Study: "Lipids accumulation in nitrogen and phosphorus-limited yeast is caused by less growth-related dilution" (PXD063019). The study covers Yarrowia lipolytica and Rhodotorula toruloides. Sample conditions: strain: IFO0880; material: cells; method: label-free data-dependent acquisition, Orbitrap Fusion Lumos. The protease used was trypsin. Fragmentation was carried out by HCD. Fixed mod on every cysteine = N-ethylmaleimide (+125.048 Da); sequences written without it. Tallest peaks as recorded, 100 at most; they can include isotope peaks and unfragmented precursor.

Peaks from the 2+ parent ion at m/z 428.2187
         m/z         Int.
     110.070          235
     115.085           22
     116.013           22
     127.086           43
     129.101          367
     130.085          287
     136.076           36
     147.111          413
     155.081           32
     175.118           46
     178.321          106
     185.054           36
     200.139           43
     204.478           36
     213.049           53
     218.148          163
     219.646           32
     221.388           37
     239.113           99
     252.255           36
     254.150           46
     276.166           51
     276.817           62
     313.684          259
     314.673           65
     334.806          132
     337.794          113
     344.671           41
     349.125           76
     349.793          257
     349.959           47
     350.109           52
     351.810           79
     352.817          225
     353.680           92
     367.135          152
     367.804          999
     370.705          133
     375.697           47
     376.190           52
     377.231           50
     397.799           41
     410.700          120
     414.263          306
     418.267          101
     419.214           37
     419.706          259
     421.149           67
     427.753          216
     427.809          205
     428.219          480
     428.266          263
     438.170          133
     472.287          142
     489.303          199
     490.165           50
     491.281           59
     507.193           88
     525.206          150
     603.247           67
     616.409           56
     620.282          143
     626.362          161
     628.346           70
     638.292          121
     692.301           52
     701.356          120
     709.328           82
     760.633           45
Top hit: DNHASLAK
Reliability: 0.99
PTMs: none | Share of listed intensity explained: 48% | Bonds covered: 7 of 7 | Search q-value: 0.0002 | Neutral mass: 854.423 Da | Peptide ends: one end was not made by the enzyme
Assignments: 110.070 [immonium H] | 129.101 [y1-H2O] | 130.085 [y1-NH3] | 147.111 [y1] | 200.139 [y2-H2O] | 213.049 [b2-NH3] | 218.148 [y2] | 313.684 [y6^2] | 349.125 [b3-H2O] | 350.109 [b3-NH3] | 367.135 [b3] | 370.705 [y7^2] | 418.267 [y4] | 419.214 [precursor-H2O^2] | 419.706 [precursor-NH3^2] | 421.149 [b4-NH3] | 428.219 [precursor^2] | 438.170 [b4] | 489.303 [y5] | 507.193 [b5-H2O] | 525.206 [b5] | 620.282 [b6-H2O] | 626.362 [y6] | 638.292 [b6] | 692.301 [b7-NH3] | 709.328 [b7]